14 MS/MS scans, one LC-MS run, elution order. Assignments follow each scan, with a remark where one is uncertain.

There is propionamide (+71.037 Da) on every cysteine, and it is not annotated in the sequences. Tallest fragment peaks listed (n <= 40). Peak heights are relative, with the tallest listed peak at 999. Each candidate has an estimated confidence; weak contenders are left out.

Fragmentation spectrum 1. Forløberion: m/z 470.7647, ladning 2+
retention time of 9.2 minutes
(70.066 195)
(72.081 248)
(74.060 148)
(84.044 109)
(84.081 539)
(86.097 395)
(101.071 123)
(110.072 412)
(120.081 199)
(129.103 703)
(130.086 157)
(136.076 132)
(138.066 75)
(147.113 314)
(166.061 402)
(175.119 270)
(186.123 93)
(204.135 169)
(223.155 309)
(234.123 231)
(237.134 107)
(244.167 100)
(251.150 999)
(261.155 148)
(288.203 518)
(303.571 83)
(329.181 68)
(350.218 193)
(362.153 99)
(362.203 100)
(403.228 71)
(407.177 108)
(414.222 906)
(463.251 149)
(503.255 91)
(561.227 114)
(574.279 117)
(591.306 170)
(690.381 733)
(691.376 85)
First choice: LHVQTTGGK - 99%
Mods: none
Precursor mass error: +1.1 ppm
Precursor neutral mass: 939.515 Da
Fragment assignments: {"y1": 147.113, "y2": 204.135, "y3": 261.155, "y4": 362.203, "y5": 463.251, "y6": 591.306, "y7": 690.381, "y8²⁺": 414.222, "b2": 251.150, "b3": 350.218, "y1-H2O": 129.103, "y1-NH3": 130.086, "y2-H2O": 186.123, "y6-NH3": 574.279, "a2": 223.155, "HV internal": 237.134, "VQT internal": 329.181, "V immonium": 72.081, "T immonium": 74.060, "Q-NH3 immonium": 84.044, "K-NH3 immonium": 84.081, "L/I immonium": 86.097, "Q immonium": 101.071, "H immonium": 110.072}

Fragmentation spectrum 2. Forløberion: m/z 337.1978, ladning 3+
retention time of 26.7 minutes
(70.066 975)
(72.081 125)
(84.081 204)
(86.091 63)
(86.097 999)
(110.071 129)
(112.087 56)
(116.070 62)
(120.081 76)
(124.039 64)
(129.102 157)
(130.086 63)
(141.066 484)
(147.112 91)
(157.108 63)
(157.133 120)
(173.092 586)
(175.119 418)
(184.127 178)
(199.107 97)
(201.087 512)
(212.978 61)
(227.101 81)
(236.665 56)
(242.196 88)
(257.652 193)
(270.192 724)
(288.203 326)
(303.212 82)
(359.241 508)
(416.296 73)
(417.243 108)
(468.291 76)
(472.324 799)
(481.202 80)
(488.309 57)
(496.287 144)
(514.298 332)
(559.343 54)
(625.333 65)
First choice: RIPEPELR - 99%
Mods: none
Precursor mass error: -0.1 ppm
Precursor neutral mass: 1008.572 Da
Fragment assignments: {"y1": 175.119, "y2": 288.203, "y3": 417.243, "y4": 514.298, "y4²⁺": 257.652, "b2": 270.192, "b3²⁺": 184.127, "b4": 496.287, "y1-H2O": 157.108, "y5-H2O": 625.333, "a2": 242.196, "a4": 468.291, "PE-CO internal": 199.107, "PE internal": 227.101, "P immonium": 70.066, "L/I immonium": 86.097, "R-NH3 immonium": 112.087}

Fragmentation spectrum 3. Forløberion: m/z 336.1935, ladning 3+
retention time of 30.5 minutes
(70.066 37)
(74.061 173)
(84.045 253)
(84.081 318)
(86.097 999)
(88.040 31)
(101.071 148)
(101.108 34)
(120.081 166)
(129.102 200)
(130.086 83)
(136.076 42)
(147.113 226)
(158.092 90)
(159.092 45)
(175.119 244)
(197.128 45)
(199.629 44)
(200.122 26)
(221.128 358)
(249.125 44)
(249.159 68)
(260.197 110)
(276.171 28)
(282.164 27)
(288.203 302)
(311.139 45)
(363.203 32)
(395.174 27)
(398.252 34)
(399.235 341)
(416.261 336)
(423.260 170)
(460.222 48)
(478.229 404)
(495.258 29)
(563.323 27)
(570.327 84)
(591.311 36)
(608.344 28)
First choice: KFSDIQIR - 99%
Mods: none
Precursor mass error: -2.0 ppm
Precursor neutral mass: 1005.559 Da
Fragment assignments: {"y1": 175.119, "y2": 288.203, "y3": 416.261, "b2": 276.171, "b3": 363.203, "b4": 478.229, "b5": 591.311, "y1-NH3": 158.092, "y3-H2O": 398.252, "y3-NH3": 399.235, "y3-NH3²⁺": 200.122, "b4-H2O": 460.222, "a1": 101.108, "Q-NH3 immonium": 84.045, "K-NH3 immonium": 84.081, "L/I immonium": 86.097, "D immonium": 88.040, "Q immonium": 101.071, "F immonium": 120.081}

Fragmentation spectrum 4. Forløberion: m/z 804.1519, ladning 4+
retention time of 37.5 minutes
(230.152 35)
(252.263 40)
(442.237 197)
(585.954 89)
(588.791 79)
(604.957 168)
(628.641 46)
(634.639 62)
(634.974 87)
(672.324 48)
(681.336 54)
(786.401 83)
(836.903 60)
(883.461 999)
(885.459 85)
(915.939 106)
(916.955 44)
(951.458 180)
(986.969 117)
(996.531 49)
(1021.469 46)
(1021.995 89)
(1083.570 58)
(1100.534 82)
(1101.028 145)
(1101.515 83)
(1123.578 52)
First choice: SSLSHLASQHQPSGPSATGAASASLPSGPVSSPR - 90%
Mods: none
Precursor mass error: -0.8 ppm
Precursor neutral mass: 3212.578 Da
Fragment assignments: {"y8": 786.401, "y9": 883.461, "y9²⁺": 442.237, "y10": 996.531, "y11": 1083.570, "b11²⁺": 588.791, "b17²⁺": 836.903, "b19²⁺": 915.939, "b20²⁺": 951.458, "b20³⁺": 634.639, "b21²⁺": 986.969, "b13-NH3²⁺": 672.324, "b22-H2O²⁺": 1021.469, "b24-H2O²⁺": 1100.534, "b24-NH3²⁺": 1101.028, "b20³⁺ M+1": 634.974}

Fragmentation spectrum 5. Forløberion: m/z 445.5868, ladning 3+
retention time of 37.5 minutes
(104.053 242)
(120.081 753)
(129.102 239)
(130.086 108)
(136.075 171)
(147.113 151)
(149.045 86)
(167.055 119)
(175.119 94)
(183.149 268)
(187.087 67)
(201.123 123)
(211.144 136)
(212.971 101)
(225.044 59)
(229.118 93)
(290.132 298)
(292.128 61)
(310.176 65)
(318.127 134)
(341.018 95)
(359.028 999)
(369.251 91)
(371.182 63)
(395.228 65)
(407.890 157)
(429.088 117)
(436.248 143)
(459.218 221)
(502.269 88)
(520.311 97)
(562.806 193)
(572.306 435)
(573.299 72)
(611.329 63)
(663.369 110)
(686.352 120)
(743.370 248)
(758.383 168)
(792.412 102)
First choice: LPPLQEHPLYK - 99%
Mods: none
Precursor mass error: -0.6 ppm
Precursor neutral mass: 1333.739 Da
Fragment assignments: {"y1": 147.113, "y2": 310.176, "y4": 520.311, "y9²⁺": 562.806, "y10²⁺": 611.329, "y10³⁺": 407.890, "b2": 211.144, "y1-H2O": 129.102, "y1-NH3": 130.086, "a2": 183.149, "Y immonium": 136.075}

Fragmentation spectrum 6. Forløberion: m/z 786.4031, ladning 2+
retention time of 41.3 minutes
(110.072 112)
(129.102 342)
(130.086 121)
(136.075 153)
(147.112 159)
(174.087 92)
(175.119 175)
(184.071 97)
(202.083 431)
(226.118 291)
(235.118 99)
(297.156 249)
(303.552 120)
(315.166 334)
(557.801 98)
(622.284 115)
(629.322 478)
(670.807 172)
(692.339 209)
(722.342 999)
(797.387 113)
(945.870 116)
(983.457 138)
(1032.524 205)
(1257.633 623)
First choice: NSIPQYTLGHWQK - 90%
Mods: none
Precursor mass error: +1.5 ppm
Precursor neutral mass: 1570.792 Da
Fragment assignments: {"y1": 147.112, "y8": 1032.524, "y10": 1257.633, "y10²⁺": 629.322, "b2": 202.083, "b3": 315.166, "y1-H2O": 129.102, "y1-NH3": 130.086, "b2-H2O": 184.071, "b3-H2O": 297.156, "a2": 174.087, "PQ internal": 226.118, "H immonium": 110.072, "Y immonium": 136.075}

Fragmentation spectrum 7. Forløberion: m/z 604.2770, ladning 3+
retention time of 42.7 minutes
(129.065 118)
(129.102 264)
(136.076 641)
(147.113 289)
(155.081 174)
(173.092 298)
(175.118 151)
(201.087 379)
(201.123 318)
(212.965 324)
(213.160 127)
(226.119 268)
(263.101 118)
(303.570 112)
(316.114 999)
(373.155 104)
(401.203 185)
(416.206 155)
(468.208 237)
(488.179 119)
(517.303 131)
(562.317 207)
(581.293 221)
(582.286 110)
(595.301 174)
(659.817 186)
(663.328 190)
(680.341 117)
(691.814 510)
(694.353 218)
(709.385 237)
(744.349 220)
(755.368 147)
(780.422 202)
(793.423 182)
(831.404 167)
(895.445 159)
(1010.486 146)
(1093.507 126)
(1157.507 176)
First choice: AEDIPQM[Oxidation]DDAFSQTVK - 99%
Mods: oxidation on M7
Precursor mass error: +0.0 ppm
Precursor neutral mass: 1809.809 Da
Fragment assignments: {"y1": 147.113, "y5": 562.317, "y6": 709.385, "y7": 780.422, "y8": 895.445, "y9": 1010.486, "y10": 1157.507, "y12²⁺": 691.814, "b2": 201.087, "b3": 316.114, "y1-H2O": 129.102, "y10-CH4SO": 1093.507, "y12-CH4SO²⁺": 659.817, "a2": 173.092, "PQM[Oxidation] internal": 373.155, "PQM[Oxidation]D internal": 488.179}

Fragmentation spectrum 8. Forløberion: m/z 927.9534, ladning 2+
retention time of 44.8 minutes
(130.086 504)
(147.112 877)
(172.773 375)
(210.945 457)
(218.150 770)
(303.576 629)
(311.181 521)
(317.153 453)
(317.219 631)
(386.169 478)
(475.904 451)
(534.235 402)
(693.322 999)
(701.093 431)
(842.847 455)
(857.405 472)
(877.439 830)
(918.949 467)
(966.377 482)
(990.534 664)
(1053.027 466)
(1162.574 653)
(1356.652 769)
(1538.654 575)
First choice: AAAGDLGGDHLALSCDVAK - 90%
Mods: only the fixed ones
Precursor mass error: -1.0 ppm
Precursor neutral mass: 1853.892 Da
Fragment assignments: {"y1": 147.112, "y2": 218.150, "y3": 317.219, "y6": 693.322, "y8": 877.439, "y9": 990.534, "y13": 1356.652, "b5": 386.169, "b13": 1162.574, "y1-NH3": 130.086, "p-H2O²⁺": 918.949}

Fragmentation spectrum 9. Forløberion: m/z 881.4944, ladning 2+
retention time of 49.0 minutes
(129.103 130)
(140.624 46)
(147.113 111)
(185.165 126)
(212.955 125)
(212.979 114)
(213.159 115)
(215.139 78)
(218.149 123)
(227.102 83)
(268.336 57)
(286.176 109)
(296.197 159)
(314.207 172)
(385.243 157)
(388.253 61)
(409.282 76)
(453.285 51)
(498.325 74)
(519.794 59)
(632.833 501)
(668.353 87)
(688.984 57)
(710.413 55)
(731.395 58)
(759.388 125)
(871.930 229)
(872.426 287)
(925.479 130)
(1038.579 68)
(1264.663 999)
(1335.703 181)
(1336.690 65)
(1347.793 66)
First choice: IVTLAPELGHSQEVIR - 90%
Mods: none
Precursor mass error: -2.4 ppm
Precursor neutral mass: 1760.974 Da
Fragment assignments: {"y6": 731.395, "y8": 925.479, "y9": 1038.579, "y9²⁺": 519.794, "y11": 1264.663, "y11²⁺": 632.833, "y12": 1335.703, "y12²⁺": 668.353, "b2": 213.159, "b3": 314.207, "b5": 498.325, "b3-H2O": 296.197, "b4-H2O": 409.282, "a2": 185.165, "TL internal": 215.139, "PE internal": 227.102, "TLA internal": 286.176, "VTLA internal": 385.243}

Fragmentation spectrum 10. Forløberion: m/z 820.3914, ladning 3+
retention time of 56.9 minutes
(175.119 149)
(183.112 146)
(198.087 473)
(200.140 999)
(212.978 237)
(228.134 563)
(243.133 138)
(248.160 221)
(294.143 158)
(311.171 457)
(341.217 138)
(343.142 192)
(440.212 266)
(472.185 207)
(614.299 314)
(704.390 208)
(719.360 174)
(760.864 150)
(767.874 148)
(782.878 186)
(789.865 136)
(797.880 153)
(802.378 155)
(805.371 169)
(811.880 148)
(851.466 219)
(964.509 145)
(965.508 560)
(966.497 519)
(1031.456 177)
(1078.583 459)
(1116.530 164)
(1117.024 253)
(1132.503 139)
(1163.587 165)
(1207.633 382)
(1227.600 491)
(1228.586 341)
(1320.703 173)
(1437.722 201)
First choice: NILDSDNYSPIPVTSEEM[Oxidation]YKK - 90%
Mods: oxidation on M18
Precursor mass error: -2.0 ppm
Precursor neutral mass: 2458.152 Da
Fragment assignments: {"y8": 1031.456, "y10": 1227.600, "y10²⁺": 614.299, "y12": 1437.722, "y12²⁺": 719.360, "y19²⁺": 1116.530, "b2": 228.134, "b3": 341.217, "y10-CH4SO": 1163.587, "a2": 200.140, "y19²⁺ M+1": 1117.024}

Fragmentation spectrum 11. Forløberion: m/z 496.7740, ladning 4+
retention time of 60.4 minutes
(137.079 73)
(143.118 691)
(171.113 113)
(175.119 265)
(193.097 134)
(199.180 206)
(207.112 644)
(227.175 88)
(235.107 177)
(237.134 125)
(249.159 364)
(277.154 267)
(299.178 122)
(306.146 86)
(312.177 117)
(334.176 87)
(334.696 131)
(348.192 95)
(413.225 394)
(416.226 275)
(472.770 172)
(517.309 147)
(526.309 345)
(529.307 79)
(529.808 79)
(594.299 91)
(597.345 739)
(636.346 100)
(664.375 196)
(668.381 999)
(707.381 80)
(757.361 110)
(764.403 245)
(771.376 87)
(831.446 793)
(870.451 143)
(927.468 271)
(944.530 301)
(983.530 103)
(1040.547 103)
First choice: GLVHTQAGYLLYAALTHR - 99%
Mods: none
Precursor mass error: -1.1 ppm
Precursor neutral mass: 1983.067 Da
Fragment assignments: {"y1": 175.119, "y2": 312.177, "y3": 413.225, "y3²⁺": 207.112, "y4": 526.309, "y5": 597.345, "y5²⁺": 299.178, "y6": 668.381, "y6²⁺": 334.696, "y7": 831.446, "y7²⁺": 416.226, "y8": 944.530, "y8²⁺": 472.770, "y9²⁺": 529.307, "b2": 171.113, "b6": 636.346, "b7": 707.381, "b8": 764.403, "b9": 927.468, "b10": 1040.547, "a2": 143.118, "LL-CO internal": 199.180, "LL internal": 227.175, "YA internal": 235.107, "VH internal": 237.134, "YL-CO internal": 249.159, "YL internal": 277.154, "YAA internal": 306.146, "GYL internal": 334.176, "LYA internal": 348.192, "y9²⁺ M+1": 529.808}

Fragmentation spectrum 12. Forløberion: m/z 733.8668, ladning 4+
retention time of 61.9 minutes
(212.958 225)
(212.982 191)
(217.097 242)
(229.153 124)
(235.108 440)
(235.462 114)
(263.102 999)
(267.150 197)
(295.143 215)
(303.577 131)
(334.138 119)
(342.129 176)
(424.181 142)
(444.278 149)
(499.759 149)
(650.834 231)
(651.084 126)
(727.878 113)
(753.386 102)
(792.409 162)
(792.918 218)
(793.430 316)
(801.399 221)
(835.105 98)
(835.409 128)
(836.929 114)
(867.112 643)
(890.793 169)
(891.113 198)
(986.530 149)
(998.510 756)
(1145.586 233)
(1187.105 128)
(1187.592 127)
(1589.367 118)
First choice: FDAPEDSSLEKEPLTKFPDDINPVTK - 60%
Precursor neutral mass: 2931.438 Da
Fragment assignments: {"y4": 444.278, "y9": 998.510, "y9²⁺": 499.759, "y10": 1145.586, "y21²⁺": 1187.105, "y23³⁺": 867.112, "y24³⁺": 890.793, "b2": 263.102, "b3": 334.138, "a2": 235.108, "PED internal": 342.129}

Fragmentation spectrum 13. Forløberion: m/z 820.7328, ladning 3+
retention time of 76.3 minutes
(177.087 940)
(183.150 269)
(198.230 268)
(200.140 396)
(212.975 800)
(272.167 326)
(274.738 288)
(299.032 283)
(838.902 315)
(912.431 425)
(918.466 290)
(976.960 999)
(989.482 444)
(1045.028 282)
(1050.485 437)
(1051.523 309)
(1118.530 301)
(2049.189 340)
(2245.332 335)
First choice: M[Oxidation]DLTAKELAEEKETAFEFLASA - 90%
Mods: oxidation on M1
Precursor mass error: -0.5 ppm
Precursor neutral mass: 2459.177 Da
Fragment assignments: {"y2": 177.087, "b8": 918.466, "b9": 989.482, "b10": 1118.530, "b15²⁺": 838.902, "b16²⁺": 912.431, "b17²⁺": 976.960, "b18²⁺": 1050.485, "AK internal": 200.140}

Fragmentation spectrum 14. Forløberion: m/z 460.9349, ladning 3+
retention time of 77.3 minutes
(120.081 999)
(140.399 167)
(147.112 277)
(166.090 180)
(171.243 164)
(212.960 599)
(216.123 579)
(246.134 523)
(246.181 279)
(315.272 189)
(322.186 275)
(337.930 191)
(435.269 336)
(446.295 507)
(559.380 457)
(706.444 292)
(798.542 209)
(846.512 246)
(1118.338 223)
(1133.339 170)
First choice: QAGFIGTFISIVK - 90%
Mods: none
Precursor mass error: +1.1 ppm
Precursor neutral mass: 1379.783 Da
Fragment assignments: {"y1": 147.112, "y2": 246.181, "y4": 446.295, "y5": 559.380, "y6": 706.444, "y8-H2O": 846.512, "F immonium": 120.081}

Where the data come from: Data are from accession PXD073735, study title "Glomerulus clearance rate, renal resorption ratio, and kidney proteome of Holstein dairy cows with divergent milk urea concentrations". Biological source: Bos taurus. Digestion of the proteins employed trypsin. The spectra were recorded on Q Exactive HF.